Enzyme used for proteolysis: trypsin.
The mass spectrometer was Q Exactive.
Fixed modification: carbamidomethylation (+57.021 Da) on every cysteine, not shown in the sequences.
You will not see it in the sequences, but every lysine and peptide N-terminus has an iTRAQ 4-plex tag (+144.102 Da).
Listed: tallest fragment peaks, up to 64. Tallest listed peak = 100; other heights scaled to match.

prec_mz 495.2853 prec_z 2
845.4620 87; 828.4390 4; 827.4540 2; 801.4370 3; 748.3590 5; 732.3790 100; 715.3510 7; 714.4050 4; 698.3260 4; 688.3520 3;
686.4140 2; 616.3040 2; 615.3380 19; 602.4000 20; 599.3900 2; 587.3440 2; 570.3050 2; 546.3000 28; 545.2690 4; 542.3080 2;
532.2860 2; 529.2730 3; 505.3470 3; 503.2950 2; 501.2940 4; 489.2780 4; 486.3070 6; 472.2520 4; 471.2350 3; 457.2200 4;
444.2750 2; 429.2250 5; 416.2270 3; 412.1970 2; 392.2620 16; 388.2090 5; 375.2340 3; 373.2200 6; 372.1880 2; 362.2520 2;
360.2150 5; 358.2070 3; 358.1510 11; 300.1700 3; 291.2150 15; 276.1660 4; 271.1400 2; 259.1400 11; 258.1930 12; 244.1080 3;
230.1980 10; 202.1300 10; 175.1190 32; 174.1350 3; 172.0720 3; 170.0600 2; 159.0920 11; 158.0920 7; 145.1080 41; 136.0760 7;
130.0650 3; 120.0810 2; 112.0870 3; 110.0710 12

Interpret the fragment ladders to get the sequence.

A precursor at m/z 495.2853 with charge 2+ means a neutral mass of 988.556 Da.

y series from the C-terminal end, starting value H2O + H+ (19.018):
y1 175.1190: +156.1012 = R
y2 276.1660: +101.0470 = T
y3 375.2340: +99.0680 = V
y4 489.2780: +114.0440 = N
y5 546.3000: +57.0220 = G
y6 732.3790: +186.0790 = W
What is left from the last y ion to MH+: 257.18 = L/I with the terminal +144.10

b fragments, read from the N-terminus, starting with one proton (1.007):
b1 258.1930: +257.1857 = L/I with the terminal +144.10
b2 444.2750: +186.0820 = W
b3 501.2940: +57.0190 = G
b4 615.3380: +114.0440 = N
b5 714.4050: +99.0670 = V
From: last b ion; to: whole peptide (MH+ - H2O); difference: 257.15 = tentatively R + T, order unknown

IWGNVTR, calculated mass 988.558 Da, is the peptide that was matched. The steps do not tell L from I, so the letters chosen there are not shown by the ladders.

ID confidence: confident, 99%
Assignments: 732.3790 -> y6; 145.1080 -> whole tag; 175.1190 -> y1; 546.3000 -> y5; 615.3380 -> b4; 258.1930 -> b1; 358.1510 -> int. WGN; 159.0920 -> imm. W; 259.1400 -> y2-NH3; 230.1980 -> a1; 158.0920 -> y1-NH3; 715.3510 -> y6-NH3; 472.2520 -> y4-NH3; 714.4050 -> b5; 276.1660 -> y2; 501.2940 -> b3; 457.2200 -> int. WGNV; 489.2780 -> y4; 529.2730 -> y5-NH3; 375.2340 -> y3; 244.1080 -> int. WG; 112.0870 -> imm. R-NH3; 358.2070 -> y3-NH3; 172.0720 -> int. GN; 372.1880 -> int. GNVT; 587.3440 -> a4; 271.1400 -> int. GNV; 444.2750 -> b2; 686.4140 -> a5